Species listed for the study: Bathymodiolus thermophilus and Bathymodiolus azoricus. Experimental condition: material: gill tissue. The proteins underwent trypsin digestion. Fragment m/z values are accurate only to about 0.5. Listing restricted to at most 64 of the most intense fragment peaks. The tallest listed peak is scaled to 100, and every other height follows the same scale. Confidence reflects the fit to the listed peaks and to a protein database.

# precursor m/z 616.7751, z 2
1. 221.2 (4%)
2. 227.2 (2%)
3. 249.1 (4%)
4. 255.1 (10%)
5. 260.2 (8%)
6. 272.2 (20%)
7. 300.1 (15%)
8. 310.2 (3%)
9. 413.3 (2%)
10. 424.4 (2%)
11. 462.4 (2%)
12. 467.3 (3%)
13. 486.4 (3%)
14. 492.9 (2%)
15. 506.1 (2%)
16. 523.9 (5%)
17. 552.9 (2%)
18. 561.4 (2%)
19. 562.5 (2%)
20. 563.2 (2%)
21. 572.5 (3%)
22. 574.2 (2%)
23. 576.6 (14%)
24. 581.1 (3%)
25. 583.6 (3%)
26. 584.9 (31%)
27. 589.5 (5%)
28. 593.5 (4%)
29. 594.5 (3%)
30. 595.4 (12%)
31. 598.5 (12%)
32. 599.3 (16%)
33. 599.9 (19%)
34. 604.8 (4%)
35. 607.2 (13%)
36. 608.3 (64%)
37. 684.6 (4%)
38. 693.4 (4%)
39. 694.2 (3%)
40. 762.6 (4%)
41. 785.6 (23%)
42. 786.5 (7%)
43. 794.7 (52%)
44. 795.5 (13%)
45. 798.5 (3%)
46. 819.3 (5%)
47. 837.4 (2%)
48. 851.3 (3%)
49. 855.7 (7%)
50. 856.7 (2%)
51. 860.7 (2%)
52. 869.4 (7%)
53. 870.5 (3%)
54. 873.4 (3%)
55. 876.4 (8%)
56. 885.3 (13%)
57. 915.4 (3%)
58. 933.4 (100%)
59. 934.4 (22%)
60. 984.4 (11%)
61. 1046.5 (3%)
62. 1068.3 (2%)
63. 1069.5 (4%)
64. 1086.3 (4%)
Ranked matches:
#1 WLGGM(+15.99)M(+15.99)TNYK	almost certain
Modifications: oxidation on M5 and oxidation on M6; Molecular formula: C54H81N13O16S2; Calculated monoisotopic mass: 1231.5366 Da; Mass error: -0.7 ppm; Matched intensity: 31%; Cleavages seen: 8 of 9; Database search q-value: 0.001; Precursor neutral mass: 1231.536 Da
Interpreted peaks: a2 (272.2) | b2 (300.1) | y2 (310.2) | y3 (424.4) | b5 (561.4) | y6 (819.3) | y7 (876.4) | y8-H2O (915.4) | y8 (933.4) | y8 isotope (934.4) | y9 (1046.5) | b9-H2O (1068.3) | b9-NH3 (1069.5) | b9 (1086.3)